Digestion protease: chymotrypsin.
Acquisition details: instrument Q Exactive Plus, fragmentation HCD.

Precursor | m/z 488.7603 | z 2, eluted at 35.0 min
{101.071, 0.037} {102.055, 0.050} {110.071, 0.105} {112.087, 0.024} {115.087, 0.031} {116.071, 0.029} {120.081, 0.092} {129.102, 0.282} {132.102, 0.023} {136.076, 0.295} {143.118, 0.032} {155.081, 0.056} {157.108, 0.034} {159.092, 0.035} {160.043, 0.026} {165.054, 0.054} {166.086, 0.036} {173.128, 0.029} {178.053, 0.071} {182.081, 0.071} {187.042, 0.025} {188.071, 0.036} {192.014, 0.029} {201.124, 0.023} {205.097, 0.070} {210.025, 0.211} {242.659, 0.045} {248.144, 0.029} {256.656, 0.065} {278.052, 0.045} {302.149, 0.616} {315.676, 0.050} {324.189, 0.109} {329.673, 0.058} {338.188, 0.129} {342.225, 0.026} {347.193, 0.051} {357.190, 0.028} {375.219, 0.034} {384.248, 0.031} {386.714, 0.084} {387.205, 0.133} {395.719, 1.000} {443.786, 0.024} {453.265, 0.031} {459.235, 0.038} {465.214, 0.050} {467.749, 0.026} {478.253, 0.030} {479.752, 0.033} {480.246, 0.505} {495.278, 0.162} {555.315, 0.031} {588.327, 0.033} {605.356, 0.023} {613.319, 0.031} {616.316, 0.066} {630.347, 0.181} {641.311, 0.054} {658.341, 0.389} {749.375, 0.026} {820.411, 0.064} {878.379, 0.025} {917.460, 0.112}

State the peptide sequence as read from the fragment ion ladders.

The precursor is at m/z 488.7603, its charge is 2+, and its neutral mass is 975.506 Da.

Reading the y ions from the C-terminus, with water plus a proton (19.018) as the start:
y1 205.097: +186.079 = W
y2 302.149: +97.052 = P
y3 465.214: +163.065 = Y
y5 749.375: +284.161 = maybe Q + R; order not shown
y6 820.411: +71.036 = A
Gap between the last y ion and the whole peptide (MH+): 156.10 = R

The steps fix RA[284.161]YPW, where a mass stands for residues that they leave open.

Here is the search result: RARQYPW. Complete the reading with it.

284.161 = RQ (calculated 284.160)
Total: 975.504 Da calculated, 975.506 Da from the precursor.

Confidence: 0.99
Fragment ions: 101.071 = Q immonium, 112.087 = R-NH3 immonium, 136.076 = Y immonium, 159.092 = W immonium, 205.097 = y(1), 248.144 = b(4)-NH3²⁺, 256.656 = b(4)²⁺, 302.149 = y(2), 329.673 = b(5)-NH3²⁺, 338.188 = b(5)²⁺, 384.248 = b(3), 386.714 = b(6)²⁺, 465.214 = y(3), 479.752 = precursor-H2O²⁺, 480.246 = precursor-NH3²⁺, 495.278 = b(4)-NH3, 658.341 = b(5)-NH3, 749.375 = y(5), 820.411 = y(6)